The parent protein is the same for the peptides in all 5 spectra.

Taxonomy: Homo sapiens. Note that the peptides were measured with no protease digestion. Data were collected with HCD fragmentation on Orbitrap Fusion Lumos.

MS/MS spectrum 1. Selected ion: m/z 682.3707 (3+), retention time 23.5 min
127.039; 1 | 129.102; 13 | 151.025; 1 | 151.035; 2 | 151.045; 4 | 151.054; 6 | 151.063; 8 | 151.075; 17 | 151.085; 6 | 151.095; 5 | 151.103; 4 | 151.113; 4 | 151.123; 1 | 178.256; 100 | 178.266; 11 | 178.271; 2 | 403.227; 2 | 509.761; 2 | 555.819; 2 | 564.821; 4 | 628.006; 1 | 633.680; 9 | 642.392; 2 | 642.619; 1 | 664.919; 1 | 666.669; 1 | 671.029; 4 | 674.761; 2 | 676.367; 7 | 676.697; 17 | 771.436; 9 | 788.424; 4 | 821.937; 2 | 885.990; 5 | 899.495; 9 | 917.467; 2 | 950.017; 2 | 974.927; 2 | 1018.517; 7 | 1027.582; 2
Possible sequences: {"RVVSSIEQKTEGAEKKQQ": "99%"}
Fragment matches:
127.039; 1 <n/a> | 129.102; 13 <n/a> | 151.025; 1 <n/a> | 151.035; 2 <n/a> | 151.045; 4 <n/a> | 151.054; 6 <n/a> | 151.063; 8 <n/a> | 151.075; 17 <n/a> | 151.085; 6 <n/a> | 151.095; 5 <n/a> | 151.103; 4 <n/a> | 151.113; 4 <n/a> | 151.123; 1 <n/a> | 178.256; 100 <n/a> | 178.266; 11 <n/a> | 178.271; 2 <n/a> | 403.227; 2 <y3> | 509.761; 2 <y9 2+> | 555.819; 2 <b10-H2O 2+> | 564.821; 4 <b10 2+> | 628.006; 1 <n/a> | 633.680; 9 <n/a> | 642.392; 2 <b6> | 642.619; 1 <n/a> | 664.919; 1 <n/a> | 666.669; 1 <n/a> | 671.029; 4 <n/a> | 674.761; 2 <n/a> | 676.367; 7 <parent-H2O 3+> | 676.697; 17 <parent-NH3 3+> | 771.436; 9 <b7> | 788.424; 4 <y7> | 821.937; 2 <b15 2+> | 885.990; 5 <b16 2+> | 899.495; 9 <b8> | 917.467; 2 <y8> | 950.017; 2 <b17 2+> | 974.927; 2 <n/a> | 1018.517; 7 <y9> | 1027.582; 2 <b9>

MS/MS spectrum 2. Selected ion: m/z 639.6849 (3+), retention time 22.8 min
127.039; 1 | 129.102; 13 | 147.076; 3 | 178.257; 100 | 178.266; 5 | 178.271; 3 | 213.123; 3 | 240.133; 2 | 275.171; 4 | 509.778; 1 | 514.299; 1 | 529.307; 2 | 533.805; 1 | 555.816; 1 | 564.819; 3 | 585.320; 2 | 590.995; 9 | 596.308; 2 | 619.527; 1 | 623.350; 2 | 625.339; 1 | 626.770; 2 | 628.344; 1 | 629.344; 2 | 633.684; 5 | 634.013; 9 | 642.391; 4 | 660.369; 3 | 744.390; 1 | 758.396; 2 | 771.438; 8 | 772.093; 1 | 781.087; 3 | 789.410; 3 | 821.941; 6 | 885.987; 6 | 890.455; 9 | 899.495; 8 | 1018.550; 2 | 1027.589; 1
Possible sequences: {"RVVSSIEQKTEGAEKKQ": "99%"}
Fragment matches:
127.039; 1 <n/a> | 129.102; 13 <n/a> | 147.076; 3 <y1> | 178.257; 100 <n/a> | 178.266; 5 <n/a> | 178.271; 3 <n/a> | 213.123; 3 <n/a> | 240.133; 2 <n/a> | 275.171; 4 <y2> | 509.778; 1 <y9 2+> | 514.299; 1 <b9 2+> | 529.307; 2 <b5> | 533.805; 1 <n/a> | 555.816; 1 <b10-H2O 2+> | 564.819; 3 <b10 2+> | 585.320; 2 <n/a> | 590.995; 9 <n/a> | 596.308; 2 <n/a> | 619.527; 1 <n/a> | 623.350; 2 <n/a> | 625.339; 1 <n/a> | 626.770; 2 <n/a> | 628.344; 1 <n/a> | 629.344; 2 <b11 2+> | 633.684; 5 <parent-H2O 3+> | 634.013; 9 <parent-NH3 3+> | 642.391; 4 <b6> | 660.369; 3 <y6> | 744.390; 1 <n/a> | 758.396; 2 <n/a> | 771.438; 8 <b7> | 772.093; 1 <n/a> | 781.087; 3 <n/a> | 789.410; 3 <y7> | 821.941; 6 <b15 2+> | 885.987; 6 <b16 2+> | 890.455; 9 <y8> | 899.495; 8 <b8> | 1018.550; 2 <y9> | 1027.589; 1 <b9>

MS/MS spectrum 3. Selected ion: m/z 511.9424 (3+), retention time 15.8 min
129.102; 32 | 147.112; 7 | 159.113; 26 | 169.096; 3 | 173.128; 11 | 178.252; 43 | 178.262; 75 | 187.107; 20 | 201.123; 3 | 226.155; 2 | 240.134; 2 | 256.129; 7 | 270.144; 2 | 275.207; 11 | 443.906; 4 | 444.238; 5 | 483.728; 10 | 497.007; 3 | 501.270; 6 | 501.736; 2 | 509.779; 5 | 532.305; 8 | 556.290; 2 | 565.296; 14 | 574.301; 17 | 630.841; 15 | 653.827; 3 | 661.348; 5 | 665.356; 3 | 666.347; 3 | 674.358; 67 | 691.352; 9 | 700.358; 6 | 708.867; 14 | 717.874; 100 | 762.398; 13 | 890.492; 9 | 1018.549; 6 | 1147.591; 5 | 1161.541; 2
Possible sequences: {"VSSIEQKTEGAEKK": "99%"}
Fragment matches:
129.102; 32 <y1-H2O> | 147.112; 7 <y1> | 159.113; 26 <a2> | 169.096; 3 <b2-H2O> | 173.128; 11 <internal SI-CO> | 178.252; 43 <n/a> | 178.262; 75 <n/a> | 187.107; 20 <b2> | 201.123; 3 <internal SI> | 226.155; 2 <n/a> | 240.134; 2 <n/a> | 256.129; 7 <b3-H2O> | 270.144; 2 <n/a> | 275.207; 11 <y2> | 443.906; 4 <n/a> | 444.238; 5 <n/a> | 483.728; 10 <n/a> | 497.007; 3 <n/a> | 501.270; 6 <y9-NH3 2+> | 501.736; 2 <n/a> | 509.779; 5 <y9 2+> | 532.305; 8 <y5> | 556.290; 2 <n/a> | 565.296; 14 <y10-H2O 2+> | 574.301; 17 <y10 2+> | 630.841; 15 <y11 2+> | 653.827; 3 <n/a> | 661.348; 5 <y6> | 665.356; 3 <y12-H2O 2+> | 666.347; 3 <n/a> | 674.358; 67 <y12 2+> | 691.352; 9 <n/a> | 700.358; 6 <n/a> | 708.867; 14 <y13-H2O 2+> | 717.874; 100 <y13 2+> | 762.398; 13 <y7> | 890.492; 9 <y8> | 1018.549; 6 <y9> | 1147.591; 5 <y10> | 1161.541; 2 <n/a>

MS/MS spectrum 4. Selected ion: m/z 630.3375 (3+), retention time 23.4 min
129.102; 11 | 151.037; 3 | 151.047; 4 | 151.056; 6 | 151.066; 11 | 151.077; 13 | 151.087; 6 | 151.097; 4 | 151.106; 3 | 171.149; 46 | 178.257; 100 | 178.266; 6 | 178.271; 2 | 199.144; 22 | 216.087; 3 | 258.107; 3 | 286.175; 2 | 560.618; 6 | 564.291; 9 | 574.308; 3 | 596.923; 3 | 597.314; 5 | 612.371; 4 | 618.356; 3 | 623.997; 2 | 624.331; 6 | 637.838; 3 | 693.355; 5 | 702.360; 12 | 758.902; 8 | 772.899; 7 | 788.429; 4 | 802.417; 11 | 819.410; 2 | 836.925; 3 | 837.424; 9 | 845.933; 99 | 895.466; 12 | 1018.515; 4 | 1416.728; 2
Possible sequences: {"VVSSIEQKTEGAEKKQQ": "99%"}
Fragment matches:
129.102; 11 <n/a> | 151.037; 3 <n/a> | 151.047; 4 <n/a> | 151.056; 6 <n/a> | 151.066; 11 <n/a> | 151.077; 13 <n/a> | 151.087; 6 <n/a> | 151.097; 4 <n/a> | 151.106; 3 <n/a> | 171.149; 46 <a2> | 178.257; 100 <n/a> | 178.266; 6 <n/a> | 178.271; 2 <n/a> | 199.144; 22 <b2> | 216.087; 3 <n/a> | 258.107; 3 <y2-NH3> | 286.175; 2 <b3> | 560.618; 6 <n/a> | 564.291; 9 <y15 3+> | 574.308; 3 <n/a> | 596.923; 3 <n/a> | 597.314; 5 <y16 3+> | 612.371; 4 <n/a> | 618.356; 3 <n/a> | 623.997; 2 <n/a> | 624.331; 6 <parent-H2O 3+> | 637.838; 3 <y11 2+> | 693.355; 5 <y12-H2O 2+> | 702.360; 12 <y12 2+> | 758.902; 8 <y13 2+> | 772.899; 7 <n/a> | 788.429; 4 <y7> | 802.417; 11 <y14 2+> | 819.410; 2 <n/a> | 836.925; 3 <y15-H2O 2+> | 837.424; 9 <y15-NH3 2+> | 845.933; 99 <y15 2+> | 895.466; 12 <y16 2+> | 1018.515; 4 <y9> | 1416.728; 2 <n/a>

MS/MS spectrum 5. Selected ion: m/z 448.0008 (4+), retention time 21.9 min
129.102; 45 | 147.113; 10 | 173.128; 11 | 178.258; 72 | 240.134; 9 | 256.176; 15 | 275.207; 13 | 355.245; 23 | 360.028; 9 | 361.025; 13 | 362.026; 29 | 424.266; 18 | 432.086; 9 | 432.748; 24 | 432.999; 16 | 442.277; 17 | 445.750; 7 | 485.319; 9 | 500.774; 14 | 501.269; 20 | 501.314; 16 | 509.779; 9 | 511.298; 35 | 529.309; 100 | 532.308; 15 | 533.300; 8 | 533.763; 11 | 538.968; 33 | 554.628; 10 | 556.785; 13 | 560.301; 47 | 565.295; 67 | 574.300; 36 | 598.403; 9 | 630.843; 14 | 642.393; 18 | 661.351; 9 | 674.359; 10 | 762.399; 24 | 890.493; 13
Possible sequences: {"RVVSSIEQKTEGAEKK": "99%"}
Fragment matches:
129.102; 45 <y1-H2O> | 147.113; 10 <y1> | 173.128; 11 <n/a> | 178.258; 72 <n/a> | 240.134; 9 <n/a> | 256.176; 15 <b2> | 275.207; 13 <y2> | 355.245; 23 <b3> | 360.028; 9 <n/a> | 361.025; 13 <n/a> | 362.026; 29 <n/a> | 424.266; 18 <b4-H2O> | 432.086; 9 <n/a> | 432.748; 24 <n/a> | 432.999; 16 <n/a> | 442.277; 17 <b4> | 445.750; 7 <y8 2+> | 485.319; 9 <n/a> | 500.774; 14 <y9-H2O 2+> | 501.269; 20 <y9-NH3 2+> | 501.314; 16 <a5> | 509.779; 9 <y9 2+> | 511.298; 35 <b5-H2O> | 529.309; 100 <b5> | 532.308; 15 <y5> | 533.300; 8 <n/a> | 533.763; 11 <n/a> | 538.968; 33 <n/a> | 554.628; 10 <n/a> | 556.785; 13 <n/a> | 560.301; 47 <n/a> | 565.295; 67 <y10-H2O 2+> | 574.300; 36 <y10 2+> | 598.403; 9 <n/a> | 630.843; 14 <y11 2+> | 642.393; 18 <b6> | 661.351; 9 <y6> | 674.359; 10 <y12 2+> | 762.399; 24 <y7> | 890.493; 13 <y8>

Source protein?
14-3-3 protein zeta/delta (YWHAZ, P63104).

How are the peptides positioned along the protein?
RVVSSIEQKTEGAEKK (60-75), RVVSSIEQKTEGAEKKQ (60-76), RVVSSIEQKTEGAEKKQQ (60-77), VVSSIEQKTEGAEKKQQ (61-77), VSSIEQKTEGAEKK (62-75).

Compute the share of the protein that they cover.
18 out of 245 residues (7%).